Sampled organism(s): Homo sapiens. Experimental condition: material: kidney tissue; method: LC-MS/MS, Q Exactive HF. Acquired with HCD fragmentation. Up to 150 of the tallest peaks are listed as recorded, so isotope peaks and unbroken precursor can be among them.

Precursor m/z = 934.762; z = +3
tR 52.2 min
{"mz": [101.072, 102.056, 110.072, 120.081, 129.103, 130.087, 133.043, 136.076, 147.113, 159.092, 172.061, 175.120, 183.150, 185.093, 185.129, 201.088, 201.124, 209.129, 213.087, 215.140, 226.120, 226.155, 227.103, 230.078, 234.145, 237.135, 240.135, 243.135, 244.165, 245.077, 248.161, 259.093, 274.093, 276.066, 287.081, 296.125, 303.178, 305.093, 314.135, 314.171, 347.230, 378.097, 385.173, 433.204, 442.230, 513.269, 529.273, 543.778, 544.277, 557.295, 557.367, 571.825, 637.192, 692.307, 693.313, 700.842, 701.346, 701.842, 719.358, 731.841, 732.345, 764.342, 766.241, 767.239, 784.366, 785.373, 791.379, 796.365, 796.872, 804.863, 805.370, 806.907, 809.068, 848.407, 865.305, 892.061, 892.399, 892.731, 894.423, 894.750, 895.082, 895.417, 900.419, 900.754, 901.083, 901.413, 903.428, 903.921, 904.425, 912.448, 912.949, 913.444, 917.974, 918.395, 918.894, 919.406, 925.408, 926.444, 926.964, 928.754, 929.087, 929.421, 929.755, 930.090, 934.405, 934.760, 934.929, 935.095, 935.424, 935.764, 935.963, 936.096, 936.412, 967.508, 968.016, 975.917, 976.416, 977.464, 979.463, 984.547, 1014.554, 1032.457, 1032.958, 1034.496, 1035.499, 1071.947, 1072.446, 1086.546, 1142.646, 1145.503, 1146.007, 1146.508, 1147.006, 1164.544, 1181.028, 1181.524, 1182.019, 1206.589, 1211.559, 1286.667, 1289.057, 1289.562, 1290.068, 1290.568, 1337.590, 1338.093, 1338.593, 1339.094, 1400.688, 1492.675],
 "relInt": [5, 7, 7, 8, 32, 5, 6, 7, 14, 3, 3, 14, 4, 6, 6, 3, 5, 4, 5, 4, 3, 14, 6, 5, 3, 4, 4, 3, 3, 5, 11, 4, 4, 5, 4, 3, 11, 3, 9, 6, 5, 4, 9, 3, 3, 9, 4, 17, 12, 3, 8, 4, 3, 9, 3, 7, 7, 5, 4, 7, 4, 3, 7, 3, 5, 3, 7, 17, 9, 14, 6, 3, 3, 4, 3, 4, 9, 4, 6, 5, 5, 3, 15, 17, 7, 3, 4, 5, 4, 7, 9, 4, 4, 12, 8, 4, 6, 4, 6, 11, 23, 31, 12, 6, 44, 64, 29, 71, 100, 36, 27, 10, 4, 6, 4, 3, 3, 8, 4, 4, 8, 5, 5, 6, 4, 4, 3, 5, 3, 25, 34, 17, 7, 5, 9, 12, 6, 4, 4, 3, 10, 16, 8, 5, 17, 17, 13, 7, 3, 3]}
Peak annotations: prec^3+2i = 935.42, prec^3+i = 935.10, prec^3 = 934.76, prec^3+3i = 935.76, y19^2+i = 1146.01, prec-17^3+i = 929.42, y19^2 = 1145.50, prec-17^3 = 929.09, y19^2+2i = 1146.51, y8^2 = 543.78, y23^2+i = 1338.09, y23^2 = 1337.59, y13^2 = 796.37, y22^2+i = 1289.56, b2 = 226.16, y1 = 175.12, y23^2+2i = 1338.59, prec-17^3+2i = 929.76, y20^2+i = 1181.52, y8^2+i = 544.28, y15^2 = 918.40, prec-18^3 = 928.75, y2 = 303.18, y22^2 = 1289.06, y23^3+i = 892.40, internal PSEA = 385.17, b5 = 513.27, y20^2 = 1181.03, internal PSE = 314.14, y13^2+i = 796.87, imm. F = 120.08, y15^2+i = 918.89, y22^2+2i = 1290.07, y23^2+3i = 1339.09, imm. E = 102.06, y19^2+3i = 1147.01, y12^2 = 731.84, prec-17^3+3i = 930.09, y20^2+2i = 1182.02, imm. Q = 101.07, y22^2+3i = 1290.57, y17^2+i = 1032.96, y17^2 = 1032.46, y8 = 1086.55, y23^3+2i = 892.73, y12^2+i = 732.35, b2-17 = 209.13, y23^3 = 892.06, y4 = 529.27, b11 = 1211.56, y16^2+i = 976.42, y16^2 = 975.92, internal PSE-18 = 296.13, imm. W = 159.09, b4 = 442.23
Peptide: KPSEAPELDEDEGFGDWSQRPEQR (confidence 99%)
Modifications: none
Formula: C119H176N34O45
Monoisotopic mass: 2801.2529 Da
Matched intensity: 56%
Bond coverage: 13 of 23
Source protein: Lymphocyte-specific protein 1 (LSP1, P33241)
Organism: Homo sapiens
Observed mass: 2801.264 Da
Order not fixed by the main ion series: S3-E4, P6-E7, E10-D11, G13-D16, W17-R20, P21-E22